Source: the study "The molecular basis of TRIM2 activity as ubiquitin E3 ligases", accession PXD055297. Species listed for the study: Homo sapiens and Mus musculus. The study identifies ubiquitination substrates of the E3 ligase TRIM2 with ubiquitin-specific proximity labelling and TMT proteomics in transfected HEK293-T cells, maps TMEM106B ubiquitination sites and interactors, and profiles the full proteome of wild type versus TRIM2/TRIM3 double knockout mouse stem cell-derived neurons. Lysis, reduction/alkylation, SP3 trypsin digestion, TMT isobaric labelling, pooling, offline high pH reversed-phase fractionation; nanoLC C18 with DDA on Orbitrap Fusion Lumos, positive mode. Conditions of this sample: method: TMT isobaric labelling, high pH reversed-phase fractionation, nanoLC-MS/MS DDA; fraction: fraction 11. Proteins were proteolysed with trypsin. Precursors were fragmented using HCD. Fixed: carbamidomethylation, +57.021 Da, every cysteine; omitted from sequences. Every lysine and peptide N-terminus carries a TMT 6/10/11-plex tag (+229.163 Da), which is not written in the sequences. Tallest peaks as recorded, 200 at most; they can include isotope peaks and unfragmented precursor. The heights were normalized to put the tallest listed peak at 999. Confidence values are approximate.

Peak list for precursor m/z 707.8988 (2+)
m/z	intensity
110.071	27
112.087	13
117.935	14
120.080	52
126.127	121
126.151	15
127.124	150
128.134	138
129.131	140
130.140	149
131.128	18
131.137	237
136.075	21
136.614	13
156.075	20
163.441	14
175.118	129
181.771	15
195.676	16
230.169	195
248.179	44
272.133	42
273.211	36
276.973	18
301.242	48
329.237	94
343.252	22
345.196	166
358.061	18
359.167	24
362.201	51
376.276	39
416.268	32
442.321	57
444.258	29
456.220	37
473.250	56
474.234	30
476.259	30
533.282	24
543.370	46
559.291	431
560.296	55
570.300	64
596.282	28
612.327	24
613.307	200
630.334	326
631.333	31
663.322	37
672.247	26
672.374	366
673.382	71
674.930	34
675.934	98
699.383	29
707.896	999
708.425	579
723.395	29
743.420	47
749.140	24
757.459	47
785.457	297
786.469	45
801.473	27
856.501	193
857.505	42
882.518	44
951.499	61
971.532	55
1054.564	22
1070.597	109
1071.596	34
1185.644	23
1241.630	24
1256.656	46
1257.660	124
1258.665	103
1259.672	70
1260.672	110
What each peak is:
* 707.896 = parent++
* 559.291 = b3+
* 672.374 = b4+
* 630.334 = y5+
* 785.457 = b5+
* 131.137 = reporter
* 613.307 = y5-NH3+
* 230.169 = tag ion
* 856.501 = y7+
* 345.196 = b1+
* 127.124 = reporter
* 130.140 = reporter
* 129.131 = reporter
* 128.134 = reporter
* 175.118 = y1+
* 126.127 = reporter
* 1070.597 = y9+
* 673.382 = b4+ 13C
* 560.296 = b3+ 13C
* 971.532 = y8+
* 120.080 = Imm-F
* 757.459 = a5+
* 743.420 = y6+
* 882.518 = b6+
* 272.133 = y2-NH3+
* 857.505 = y7+ 13C
* 456.220 = int PPFN
* 1071.596 = y9+ 13C
* 416.268 = a2+
* 631.333 = y5+ 13C
* 699.383 = parent-NH3++
* 359.167 = int PFN
* 533.282 = y4+
* 112.087 = Imm-R-NH3
Assignment: DVDLIPPFNR, 0.99
PTMs: only the fixed ones; Elemental formula: C62[13C]4H104N15[15N]O18; Monoisotopic mass: 1413.7819 Da; Precursor mass error: +0.8 ppm; Explained intensity: 68%; Backbone bonds with an ion: 7 of 9; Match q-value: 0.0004; Order not fixed by the main ion series: P7-N9